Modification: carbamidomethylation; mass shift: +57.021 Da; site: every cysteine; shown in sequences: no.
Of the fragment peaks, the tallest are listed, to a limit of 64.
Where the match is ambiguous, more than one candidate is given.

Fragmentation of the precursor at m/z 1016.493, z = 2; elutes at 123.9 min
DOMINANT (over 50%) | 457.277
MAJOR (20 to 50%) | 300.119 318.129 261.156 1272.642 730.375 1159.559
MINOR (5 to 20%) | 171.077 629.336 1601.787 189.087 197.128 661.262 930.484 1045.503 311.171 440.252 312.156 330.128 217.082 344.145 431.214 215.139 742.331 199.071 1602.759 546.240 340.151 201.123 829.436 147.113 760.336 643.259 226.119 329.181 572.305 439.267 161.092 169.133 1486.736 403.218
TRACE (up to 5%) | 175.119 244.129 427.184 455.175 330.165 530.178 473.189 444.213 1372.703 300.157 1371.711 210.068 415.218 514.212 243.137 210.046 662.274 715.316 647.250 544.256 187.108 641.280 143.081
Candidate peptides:
- TSEIDDVLNDTVTGDPVNK | very high
Mods: none; Elemental formula: C84H138N22O36; Calculated mass: 2030.9644 Da; Explained intensity: 78%; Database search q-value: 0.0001; Protein match: V-type proton ATPase 116 kDa subunit a 1 (unc-32, P30628); Protein's organism: Caenorhabditis elegans; Residues the ladder does not order: T1-S2, N9-D10, T13-G14, P16-V17
Identified fragments:
- 147.113: y1+
- 161.092: a2+
- 169.133: int. PV-CO
- 171.077: b2-H2O+
- 189.087: b2+
- 197.128: int. PV
- 199.071: int. SE-H2O
- 201.123: int. TV
- 217.082: int. SE
- 244.129: y2-NH3+
- 261.156: y2+
- 300.119: b3-H2O+
- 311.171: int. PVN
- 312.156: int. DPV
- 318.129: b3+
- 330.128: int. DDV
- 330.165: int. SEI
- 344.145: int. IDD
- 403.218: a4+
- 431.214: b4+
- 439.267: y4-H2O+
- 440.252: y4-NH3+
- 457.277: y4+
- 473.189: int. EIDD
- 546.240: b5+
- 572.305: y5+
- 643.259: b6-H2O+
- 661.262: b6+
- 730.375: y7+
- 742.331: b7-H2O+
- 760.336: b7+
- 829.436: y8+
- 930.484: y9+
- 1159.559: y11+
- 1272.642: y12+
- 1371.711: y13+
- 1486.736: y14+

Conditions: The study's record names Caenorhabditis elegans and Homo sapiens. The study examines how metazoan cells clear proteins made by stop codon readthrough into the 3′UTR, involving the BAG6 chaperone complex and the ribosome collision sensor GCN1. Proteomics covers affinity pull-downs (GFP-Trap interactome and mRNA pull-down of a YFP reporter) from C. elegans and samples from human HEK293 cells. Digestion of the proteins employed trypsin. Acquisition details: instrument Q Exactive HF, fragmentation HCD.